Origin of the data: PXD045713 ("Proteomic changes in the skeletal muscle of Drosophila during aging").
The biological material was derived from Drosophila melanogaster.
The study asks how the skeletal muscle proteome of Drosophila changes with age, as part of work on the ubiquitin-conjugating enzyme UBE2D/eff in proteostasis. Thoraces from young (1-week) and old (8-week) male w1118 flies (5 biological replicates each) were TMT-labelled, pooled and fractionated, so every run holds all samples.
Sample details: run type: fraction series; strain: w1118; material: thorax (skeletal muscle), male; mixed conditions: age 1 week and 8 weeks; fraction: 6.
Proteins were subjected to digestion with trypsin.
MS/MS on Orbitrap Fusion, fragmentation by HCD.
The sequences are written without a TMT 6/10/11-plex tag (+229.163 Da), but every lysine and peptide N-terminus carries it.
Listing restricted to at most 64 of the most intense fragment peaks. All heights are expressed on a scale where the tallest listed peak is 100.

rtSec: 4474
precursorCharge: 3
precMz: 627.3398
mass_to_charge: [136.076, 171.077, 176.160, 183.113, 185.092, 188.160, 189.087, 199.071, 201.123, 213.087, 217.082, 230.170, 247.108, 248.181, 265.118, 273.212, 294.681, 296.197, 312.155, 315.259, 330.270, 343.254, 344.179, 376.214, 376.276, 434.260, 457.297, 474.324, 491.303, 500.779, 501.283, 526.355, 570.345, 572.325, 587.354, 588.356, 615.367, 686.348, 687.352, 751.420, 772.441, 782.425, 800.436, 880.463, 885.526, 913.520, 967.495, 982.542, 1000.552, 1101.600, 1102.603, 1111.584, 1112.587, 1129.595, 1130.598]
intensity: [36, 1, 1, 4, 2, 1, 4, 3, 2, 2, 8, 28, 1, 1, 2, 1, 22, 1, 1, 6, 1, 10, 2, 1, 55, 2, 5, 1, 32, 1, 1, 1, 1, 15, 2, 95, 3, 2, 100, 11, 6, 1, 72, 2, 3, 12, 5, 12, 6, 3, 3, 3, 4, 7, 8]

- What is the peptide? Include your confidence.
  INDDLISEYPDK (99%)

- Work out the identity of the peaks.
  376.276 y1; 491.303 y2; 588.356 y3; 294.681 y3^2; 751.420 y4; 376.214 y4^2; 880.463 y5; 967.495 y6; 343.254 b1; 457.297 b2; 572.325 b3; 687.352 b4; 800.436 b5; 913.520 b6; 1000.552 b7; 1129.595 b8; 570.345 y3-18; 782.425 b5-18; 982.542 b7-18; 1111.584 b8-18; 315.259 a1; 772.441 a5; 885.526 a6; 1101.600 a8; 183.113 int. IS-18; 185.092 int. PD-28; 189.087 int. SE-28; 199.071 int. SE-18; 201.123 int. IS; 213.087 int. PD; 217.082 int. SE; 136.076 immonium Y; 230.170 tag ion; 1102.603 a8 M+1; 1112.587 b8-18 M+1; 1130.598 b8 M+1

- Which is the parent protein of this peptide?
  Disks large 1 tumor suppressor protein (dlg1, P31007), residues 793 to 804.